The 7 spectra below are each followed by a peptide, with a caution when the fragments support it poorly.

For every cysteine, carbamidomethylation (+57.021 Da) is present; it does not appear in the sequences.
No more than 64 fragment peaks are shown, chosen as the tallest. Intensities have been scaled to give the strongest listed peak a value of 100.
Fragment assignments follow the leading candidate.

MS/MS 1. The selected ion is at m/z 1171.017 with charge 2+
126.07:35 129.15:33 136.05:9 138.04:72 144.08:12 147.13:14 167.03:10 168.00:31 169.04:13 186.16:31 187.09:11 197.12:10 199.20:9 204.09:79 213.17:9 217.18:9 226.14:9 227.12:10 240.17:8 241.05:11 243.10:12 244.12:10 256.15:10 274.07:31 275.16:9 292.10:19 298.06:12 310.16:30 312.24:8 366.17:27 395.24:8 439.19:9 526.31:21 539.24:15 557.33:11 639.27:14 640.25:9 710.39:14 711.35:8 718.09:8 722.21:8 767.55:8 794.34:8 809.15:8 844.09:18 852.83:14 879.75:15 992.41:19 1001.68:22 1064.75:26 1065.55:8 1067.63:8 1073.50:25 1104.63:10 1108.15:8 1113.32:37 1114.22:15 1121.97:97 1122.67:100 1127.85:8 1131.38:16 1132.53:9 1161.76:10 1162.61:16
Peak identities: 147.13 (y1 +K); 310.16 (y2 +Y); 439.19 (y3 +E); 526.31 (y4 +S); 639.27 (y5 +L); 710.39 (y6 +A); 1067.63 (y9 +EEV); 1113.32 (y20++); 557.33 (b6); 129.15 (y1-H2O); 292.10 (y2-H2O); 1064.75 (y20-H3PO4++); 539.24 (b6-H2O); 794.34 (b9-H3PO4); 718.09 (b14-H3PO4++); 1121.97 (precursor-H3PO4++); 136.05 (Y immonium); 711.35 (y6 iso1)
Putative IDs: {"DGSPEAPAS[+79.9663]PEREEVALSEYK": "50%", "DGS[+79.9663]PEAPASPEREEVALSEYK": "45%"}
Localization is not certain.
Observed mass: 2340.019 Da

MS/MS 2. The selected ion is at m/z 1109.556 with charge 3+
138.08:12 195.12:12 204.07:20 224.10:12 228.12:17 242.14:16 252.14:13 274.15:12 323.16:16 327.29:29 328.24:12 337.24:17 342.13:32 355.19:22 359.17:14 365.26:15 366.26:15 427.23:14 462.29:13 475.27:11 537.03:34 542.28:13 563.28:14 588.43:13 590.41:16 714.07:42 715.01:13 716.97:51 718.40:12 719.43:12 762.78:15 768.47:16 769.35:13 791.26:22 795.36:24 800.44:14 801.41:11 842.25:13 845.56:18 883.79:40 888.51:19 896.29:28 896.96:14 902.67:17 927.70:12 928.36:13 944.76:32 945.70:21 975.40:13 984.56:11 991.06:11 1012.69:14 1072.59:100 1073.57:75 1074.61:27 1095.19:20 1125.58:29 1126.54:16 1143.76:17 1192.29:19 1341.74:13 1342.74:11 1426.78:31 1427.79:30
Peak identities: -
Putative IDs: no confident match
Observed mass: 3325.646 Da

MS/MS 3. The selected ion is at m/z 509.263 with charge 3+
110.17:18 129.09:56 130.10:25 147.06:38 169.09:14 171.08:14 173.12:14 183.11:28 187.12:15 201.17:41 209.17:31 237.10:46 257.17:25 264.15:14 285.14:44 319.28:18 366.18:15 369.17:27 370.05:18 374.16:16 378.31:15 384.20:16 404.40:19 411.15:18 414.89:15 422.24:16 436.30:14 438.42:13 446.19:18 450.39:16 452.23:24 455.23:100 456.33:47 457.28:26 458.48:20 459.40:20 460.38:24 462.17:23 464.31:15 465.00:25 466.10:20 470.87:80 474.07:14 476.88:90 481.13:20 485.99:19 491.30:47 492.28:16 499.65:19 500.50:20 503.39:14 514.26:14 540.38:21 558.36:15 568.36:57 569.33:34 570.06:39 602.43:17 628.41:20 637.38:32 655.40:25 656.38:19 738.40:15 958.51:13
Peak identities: 147.06 (y1 +K); 374.16 (y3 +KV); 656.38 (y5 +TT[+79.9663]); 958.51 (y8 +STN); 414.89 (y11+++ +VAL); 285.14 (b2 +HF); 384.20 (b3 +V); 455.23 (b4 +A); 568.36 (b5 +L); 655.40 (b6 +S); 129.09 (y1-H2O); 558.36 (y5-H3PO4); 366.18 (b3-H2O); 637.38 (b6-H2O); 319.28 (b6-H2O++); 738.40 (b7-H2O); 257.17 (a2); 540.38 (a5); 476.88 (precursor-H3PO4+++); 503.39 (precursor-H2O+++); 110.17 (H immonium)
Putative IDs: {"HFVALSTNTT[+79.9663]KVK": "85%", "HFVALSTNT[+79.9663]TKVK": "15%"}
Localization is not certain.
Modifications: phosphorylation on T10
Monoisotopic mass: 1524.7701 Da
Backbone bonds with an ion: 8 of 12
Observed mass: 1524.767 Da

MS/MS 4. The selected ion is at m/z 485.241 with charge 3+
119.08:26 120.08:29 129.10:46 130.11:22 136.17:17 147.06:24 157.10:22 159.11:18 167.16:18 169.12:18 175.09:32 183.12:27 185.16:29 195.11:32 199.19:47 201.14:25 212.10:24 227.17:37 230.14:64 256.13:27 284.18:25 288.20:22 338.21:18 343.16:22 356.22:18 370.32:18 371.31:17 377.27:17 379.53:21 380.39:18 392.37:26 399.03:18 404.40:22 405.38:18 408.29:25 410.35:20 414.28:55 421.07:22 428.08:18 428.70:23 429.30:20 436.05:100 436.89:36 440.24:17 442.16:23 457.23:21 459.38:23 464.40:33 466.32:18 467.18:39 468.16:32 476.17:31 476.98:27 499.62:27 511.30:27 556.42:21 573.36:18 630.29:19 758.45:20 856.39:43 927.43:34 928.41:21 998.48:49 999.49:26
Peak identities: 147.06 (y1 +K); 284.18 (y2 +H); 199.19 (y3++ +L); 856.39 (y6 +SY[+79.9663]E); 428.70 (y6++); 927.43 (y7 +A); 464.40 (y7++); 998.48 (y8 +A); 499.62 (y8++); 556.42 (y9++ +L); 230.14 (b2 +TQ); 129.10 (y1-H2O); 212.10 (b2-H2O); 343.16 (b3 or b7++); 999.49 (y8 iso1)
Putative IDs: {"TQILAASY[+79.9663]ELHK": "90%", "TQILAAS[+79.9663]YELHK": "10%"}
Localization is not certain.
Modifications: phosphorylation on Y8
Monoisotopic mass: 1452.7014 Da
Backbone bonds with an ion: 8 of 11
Observed mass: 1452.701 Da

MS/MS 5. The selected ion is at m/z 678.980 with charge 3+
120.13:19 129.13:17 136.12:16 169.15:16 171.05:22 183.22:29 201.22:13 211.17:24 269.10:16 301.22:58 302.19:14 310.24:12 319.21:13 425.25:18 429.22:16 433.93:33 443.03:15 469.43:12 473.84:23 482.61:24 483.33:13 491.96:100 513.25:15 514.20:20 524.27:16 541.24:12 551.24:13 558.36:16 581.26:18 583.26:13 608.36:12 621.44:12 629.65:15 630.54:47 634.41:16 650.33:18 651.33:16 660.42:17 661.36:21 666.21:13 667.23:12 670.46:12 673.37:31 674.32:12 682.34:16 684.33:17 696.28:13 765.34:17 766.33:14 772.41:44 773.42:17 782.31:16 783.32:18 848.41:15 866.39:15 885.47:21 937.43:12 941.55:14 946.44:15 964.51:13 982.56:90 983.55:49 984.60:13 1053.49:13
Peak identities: 301.22 (y3 +PGK); 429.22 (y5 +GA); 558.36 (y6 +E); 673.37 (y7 +D); 772.41 (y8 +V); 885.47 (y9 +L); 982.56 (y10 +P); 491.96 (y10++); 269.10 (b2 +ST[+79.9663]); 782.31 (b7); 129.13 (y1-H2O); 171.05 (b2-H3PO4); 684.33 (b7-H3PO4); 583.26 (b12-H3PO4++); 783.32 (b8-H3PO4 or b16-H3PO4++); 1053.49 (b10 or y11); 674.32 (y7 iso1); 773.42 (y8 iso1); 983.55 (y10 iso1)
Putative IDs: {"ST[+79.9663]PTAEDVTAPLVDEGAPGK": "60%", "S[+79.9663]TPTAEDVTAPLVDEGAPGK": "35%"}
Localization is not certain.
Observed mass: 2033.918 Da

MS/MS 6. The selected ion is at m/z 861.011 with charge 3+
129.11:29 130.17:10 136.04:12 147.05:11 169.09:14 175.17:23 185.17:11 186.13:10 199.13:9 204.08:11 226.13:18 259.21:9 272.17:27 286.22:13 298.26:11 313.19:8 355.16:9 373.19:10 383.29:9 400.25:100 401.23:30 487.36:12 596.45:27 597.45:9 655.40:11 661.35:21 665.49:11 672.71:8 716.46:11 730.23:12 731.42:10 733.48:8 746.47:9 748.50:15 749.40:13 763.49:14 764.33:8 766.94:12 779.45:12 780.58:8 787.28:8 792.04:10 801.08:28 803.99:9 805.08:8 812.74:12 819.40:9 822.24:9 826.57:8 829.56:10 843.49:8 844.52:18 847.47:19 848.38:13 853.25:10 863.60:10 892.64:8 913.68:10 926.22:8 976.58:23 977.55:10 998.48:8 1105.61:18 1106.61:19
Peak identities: 175.17 (y1 +R); 400.25 (y3 +PQ); 596.45 (y5 +PV); 763.49 (y6 +S[+79.9663]); 286.22 (b2 +RE); 383.29 (b3 +P); 661.35 (b5 +YD); 748.50 (b6 +S); 847.47 (b7 +V); 976.58 (b8 +E); 1105.61 (b9 +E); 665.49 (y6-H3PO4); 829.56 (b7-H2O); 129.11 (a1); 779.45 (y7-H3PO4 or b13-H2O++); 136.04 (Y immonium); 401.23 (y3 iso1); 597.45 (y5 iso1); 764.33 (y6 iso1); 848.38 (b7 iso1); 977.55 (b8 iso1)
Putative IDs: {"REPYDSVEESSES[+79.9663]ENS[+79.9663]PVPQR": "30%", "REPYDSVEES[+79.9663]SESENS[+79.9663]PVPQR": "30%", "REPYDSVEESS[+79.9663]ESENS[+79.9663]PVPQR": "30%"}
Localization is not certain.
Observed mass: 2580.011 Da

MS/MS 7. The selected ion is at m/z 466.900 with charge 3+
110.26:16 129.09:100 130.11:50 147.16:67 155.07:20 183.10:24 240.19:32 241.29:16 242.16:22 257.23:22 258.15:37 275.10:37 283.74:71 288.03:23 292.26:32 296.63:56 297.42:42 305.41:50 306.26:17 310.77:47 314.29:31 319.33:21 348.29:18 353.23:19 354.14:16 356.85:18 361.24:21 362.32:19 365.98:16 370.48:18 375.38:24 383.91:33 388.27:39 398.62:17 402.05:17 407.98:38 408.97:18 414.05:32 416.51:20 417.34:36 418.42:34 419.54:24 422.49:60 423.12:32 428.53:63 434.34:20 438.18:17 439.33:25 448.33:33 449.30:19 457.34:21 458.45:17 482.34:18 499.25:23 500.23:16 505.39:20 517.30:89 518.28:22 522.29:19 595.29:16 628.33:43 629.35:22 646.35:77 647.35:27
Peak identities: 147.16 (y1 +K); 275.10 (y2 +Q); 388.27 (y3 +L); 517.30 (y4 +E); 646.35 (y5 +E); 257.23 (b2 +KK); 457.34 (b8-H3PO4++); 129.09 (y1-H2O or b2++); 434.34 (precursor-H3PO4+++); 518.28 (y4 iso1); 647.35 (y5 iso1)
Putative IDs: {"KKDTS[+79.9663]LEELQK": "60%", "KKDT[+79.9663]SLEELQK": "40%"}
Localization is not certain.
Observed mass: 1397.678 Da

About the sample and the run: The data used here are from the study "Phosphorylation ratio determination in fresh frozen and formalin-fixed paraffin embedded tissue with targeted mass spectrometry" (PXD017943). The sample was obtained from Homo sapiens. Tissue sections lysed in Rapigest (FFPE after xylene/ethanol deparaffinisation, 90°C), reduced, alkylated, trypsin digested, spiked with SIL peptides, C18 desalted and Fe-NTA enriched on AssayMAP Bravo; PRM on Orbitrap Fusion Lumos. The peptides were measured on Orbitrap Fusion Lumos. Fragment tolerance: 0.5 m/z.